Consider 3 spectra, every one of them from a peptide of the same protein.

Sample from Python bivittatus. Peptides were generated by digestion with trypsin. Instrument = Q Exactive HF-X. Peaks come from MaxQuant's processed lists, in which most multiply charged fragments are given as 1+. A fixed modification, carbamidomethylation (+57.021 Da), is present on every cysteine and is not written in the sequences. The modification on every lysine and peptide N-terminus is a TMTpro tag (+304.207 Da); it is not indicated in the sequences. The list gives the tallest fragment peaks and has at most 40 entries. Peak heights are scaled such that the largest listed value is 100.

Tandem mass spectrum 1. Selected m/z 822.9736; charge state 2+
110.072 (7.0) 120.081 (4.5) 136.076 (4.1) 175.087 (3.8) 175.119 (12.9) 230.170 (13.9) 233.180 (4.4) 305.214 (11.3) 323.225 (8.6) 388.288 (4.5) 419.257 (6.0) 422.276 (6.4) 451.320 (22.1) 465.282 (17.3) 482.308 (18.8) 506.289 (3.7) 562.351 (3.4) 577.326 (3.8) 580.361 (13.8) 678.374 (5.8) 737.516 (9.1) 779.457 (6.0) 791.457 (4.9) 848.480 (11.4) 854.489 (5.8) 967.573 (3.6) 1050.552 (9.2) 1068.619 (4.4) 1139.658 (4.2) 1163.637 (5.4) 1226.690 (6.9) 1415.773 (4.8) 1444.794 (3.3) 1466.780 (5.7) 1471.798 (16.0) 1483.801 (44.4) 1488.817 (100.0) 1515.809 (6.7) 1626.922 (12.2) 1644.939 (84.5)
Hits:
1) NSATLGW(ox)LPPLR (0.90)
Peaks accounted for:
y1 175.119
y4 482.308
y7 854.489
y8 967.573
y9 1068.619
y10 1139.658
y11 1226.690
b1 419.257
b2 506.289
b3 577.326
b4 678.374
b5 791.457
b6 848.480
b7 1050.552
b8 1163.637
y4-NH3 465.282
parent 1644.939
intact tag 305.214

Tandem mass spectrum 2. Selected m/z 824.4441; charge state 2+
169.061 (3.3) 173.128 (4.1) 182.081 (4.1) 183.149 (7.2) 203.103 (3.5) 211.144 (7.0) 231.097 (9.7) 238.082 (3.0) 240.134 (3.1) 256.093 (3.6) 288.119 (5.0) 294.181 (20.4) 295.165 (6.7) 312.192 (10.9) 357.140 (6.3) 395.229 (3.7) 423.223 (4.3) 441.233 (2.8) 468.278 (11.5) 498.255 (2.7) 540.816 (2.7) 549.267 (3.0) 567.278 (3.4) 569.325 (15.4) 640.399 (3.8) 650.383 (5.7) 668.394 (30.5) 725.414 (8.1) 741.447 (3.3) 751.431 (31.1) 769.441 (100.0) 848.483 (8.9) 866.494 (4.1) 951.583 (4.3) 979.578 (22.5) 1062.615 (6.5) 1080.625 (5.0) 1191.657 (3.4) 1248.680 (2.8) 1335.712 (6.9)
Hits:
1) YTVTPLTEGSLY (0.99)
Peaks accounted for:
y1 182.081
y2 295.165
b1 468.278
b2 569.325
b3 668.394
b4 769.441
b5 866.494
b6 979.578
b7 1080.625
b3-H2O 650.383
b4-H2O 751.431
b5-H2O 848.483
b7-H2O 1062.615
b8-H2O 1191.657
b9-H2O 1248.680
b10-H2O 1335.712
a3 640.399
a4 741.447
a6 951.583
PL-CO internal 183.149
TE-CO internal 203.103
PL internal 211.144
TE internal 231.097
TEG internal 288.119
TPL-H2O internal 294.181
TPL internal 312.192
PLTE internal 441.233
PLTEG internal 498.255

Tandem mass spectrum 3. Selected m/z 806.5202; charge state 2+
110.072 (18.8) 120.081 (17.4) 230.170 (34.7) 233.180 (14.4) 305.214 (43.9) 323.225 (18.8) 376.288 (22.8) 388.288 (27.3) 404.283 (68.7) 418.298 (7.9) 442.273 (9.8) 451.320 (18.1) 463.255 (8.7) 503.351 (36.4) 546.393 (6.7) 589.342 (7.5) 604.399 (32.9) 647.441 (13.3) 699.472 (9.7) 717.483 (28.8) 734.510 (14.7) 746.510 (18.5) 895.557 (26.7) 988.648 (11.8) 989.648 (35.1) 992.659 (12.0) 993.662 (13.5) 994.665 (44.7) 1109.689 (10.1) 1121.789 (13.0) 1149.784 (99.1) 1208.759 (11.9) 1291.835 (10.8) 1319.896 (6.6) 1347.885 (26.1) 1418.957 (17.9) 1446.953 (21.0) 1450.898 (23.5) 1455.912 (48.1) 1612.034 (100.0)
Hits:
1) VVTLKPTVF (0.99)
Peaks accounted for:
y4 463.255
y5 895.557
y7 1109.689
y8 1208.759
b1 404.283
b2 503.351
b3 604.399
b4 717.483
b5 1149.784
b7 1347.885
b8 1446.953
b4-H2O 699.472
a1 376.288
a5 1121.789
a7 1319.896
a8 1418.957
parent 1612.034
LK internal 546.393
TLK internal 647.441
VTLK internal 746.510
immonium F 120.081
intact tag 305.214

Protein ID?
Titin (TTN, A0A9F5I8Y1).